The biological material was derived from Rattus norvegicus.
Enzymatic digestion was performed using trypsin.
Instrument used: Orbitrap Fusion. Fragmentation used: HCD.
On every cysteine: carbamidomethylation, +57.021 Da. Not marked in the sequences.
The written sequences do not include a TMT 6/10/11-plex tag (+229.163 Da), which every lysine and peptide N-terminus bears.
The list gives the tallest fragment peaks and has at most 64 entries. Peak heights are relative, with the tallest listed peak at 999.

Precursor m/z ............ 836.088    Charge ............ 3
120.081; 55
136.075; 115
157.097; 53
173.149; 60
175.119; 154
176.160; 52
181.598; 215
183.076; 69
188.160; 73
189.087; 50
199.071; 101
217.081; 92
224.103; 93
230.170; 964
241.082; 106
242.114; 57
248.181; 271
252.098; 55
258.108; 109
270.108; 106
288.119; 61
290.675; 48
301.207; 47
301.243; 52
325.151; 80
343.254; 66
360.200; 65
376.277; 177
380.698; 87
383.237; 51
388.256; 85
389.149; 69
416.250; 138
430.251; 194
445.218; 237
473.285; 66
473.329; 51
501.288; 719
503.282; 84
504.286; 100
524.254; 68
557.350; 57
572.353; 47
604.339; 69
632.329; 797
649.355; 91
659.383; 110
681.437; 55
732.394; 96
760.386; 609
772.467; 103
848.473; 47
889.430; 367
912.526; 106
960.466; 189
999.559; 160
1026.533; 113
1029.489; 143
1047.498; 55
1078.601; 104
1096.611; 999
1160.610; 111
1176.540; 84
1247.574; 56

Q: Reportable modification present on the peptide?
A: Yes - oxidation on M15.

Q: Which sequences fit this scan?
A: AEAMQEASEAVPSGM[+15.9949]LSVLGQR [99%]

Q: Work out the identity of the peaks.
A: y1 = 175.119, int(PSG-H2O) = 224.103, tag ion = 230.170, int(PSG) = 242.114, int(EAS-H2O) = 270.108, int(EAS) = 288.119, b1 = 301.207, y3 = 360.200, int(MQE) = 389.149, b2 = 430.251, y4 = 473.285, b3 = 501.288, y5 = 572.353, b4 = 632.329, y6 = 659.383, a5 = 732.394, b5 = 760.386, y7 = 772.467, b6 = 889.430, y9-CH4SO = 912.526, b7 = 960.466, y10-CH4SO = 999.559, b8-H2O = 1029.489, b8 = 1047.498, y11-CH4SO = 1096.611, y11 = 1160.610, b9 = 1176.540, b10 = 1247.574

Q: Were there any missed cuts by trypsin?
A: None present.

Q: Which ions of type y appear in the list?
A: y1, y3, y4, y5, y6, y7 and y11.